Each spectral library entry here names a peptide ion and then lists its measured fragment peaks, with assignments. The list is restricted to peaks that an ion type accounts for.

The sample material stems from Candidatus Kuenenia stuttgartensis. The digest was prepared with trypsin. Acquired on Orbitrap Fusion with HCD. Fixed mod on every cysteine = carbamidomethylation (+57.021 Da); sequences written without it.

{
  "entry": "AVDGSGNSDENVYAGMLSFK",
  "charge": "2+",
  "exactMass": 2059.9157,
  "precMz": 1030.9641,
  "Mz": [143.119,147.114,171.114,294.182,381.215,494.299,625.340,682.363,753.400,916.464,1015.532,1129.577,1258.618,1373.647,1460.680,1574.721,1631.742],
  "RelativeIntensity": [230,110,96,120,467,280,94,584,617,999,233,310,200,235,283,91,168],
  "label": ["a2","y1","b2","y2","y3","y4","y5","y6","y7","y8","y9","y10","y11","y12","y13","y14","y15"]
}
Chance of being right: 99%